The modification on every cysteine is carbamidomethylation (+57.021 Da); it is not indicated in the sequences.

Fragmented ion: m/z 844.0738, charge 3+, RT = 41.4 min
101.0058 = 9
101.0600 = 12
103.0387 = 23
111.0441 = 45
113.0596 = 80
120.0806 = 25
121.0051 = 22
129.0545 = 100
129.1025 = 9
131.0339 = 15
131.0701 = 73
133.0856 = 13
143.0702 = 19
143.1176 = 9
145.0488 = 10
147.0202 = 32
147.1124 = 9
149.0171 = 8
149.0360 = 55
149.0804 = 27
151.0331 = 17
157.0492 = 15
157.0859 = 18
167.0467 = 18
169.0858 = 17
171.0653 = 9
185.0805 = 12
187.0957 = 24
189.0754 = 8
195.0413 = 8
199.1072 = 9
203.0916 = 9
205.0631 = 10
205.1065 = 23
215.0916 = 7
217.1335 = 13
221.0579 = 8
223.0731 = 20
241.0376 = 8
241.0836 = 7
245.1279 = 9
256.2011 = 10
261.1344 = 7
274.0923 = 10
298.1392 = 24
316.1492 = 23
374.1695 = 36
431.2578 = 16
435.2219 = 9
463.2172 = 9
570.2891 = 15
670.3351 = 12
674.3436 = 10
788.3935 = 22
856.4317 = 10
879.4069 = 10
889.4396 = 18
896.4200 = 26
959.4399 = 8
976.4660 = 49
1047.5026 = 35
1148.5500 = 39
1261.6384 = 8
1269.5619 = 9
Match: N(deam)SLFFSAQPFEITASTNNEGNLK
Assignment confidence: almost certain, 99%
Lower-ranked matches: none in contention
PTMs: deamidation on N1; Elemental formula: C112H168N28O39; Precursor error: -1.1 ppm; Bonds covered: 12 of 22; Order taken from the database: N1-L3, F5-Q8, P9-E11, N18-E19, G20-L22
Peak identities:
y(9)	976.4660
y(11)	1148.5500
int. PFE	374.1695
y(10)	1047.5026
b(8)	896.4200
imm(F)	120.0806
b(3)-H2O	298.1392
b(3)	316.1492
y(7)	788.3935
y(8)	889.4396
y(4)	431.2578
y(6)	674.3436
b(4)	463.2172
a(4)	435.2219
y(1)-H2O	129.1025
y(1)	147.1124
y(9)-NH3	959.4399
y(12)	1261.6384

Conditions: Sample from Homo sapiens. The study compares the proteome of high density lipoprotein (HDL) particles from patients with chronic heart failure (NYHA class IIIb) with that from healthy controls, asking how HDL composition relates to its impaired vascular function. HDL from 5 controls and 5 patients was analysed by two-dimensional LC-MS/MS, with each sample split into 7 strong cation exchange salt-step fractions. Recorded for this sample: material: high density lipoprotein (HDL) particles; clinical group: chronic heart failure, NYHA class IIIb; fraction: SCX salt step 50 mM; method: 2D SCX/RP LC-MS/MS, Q Exactive. Proteolysis was carried out with trypsin. Fragmentation = HCD.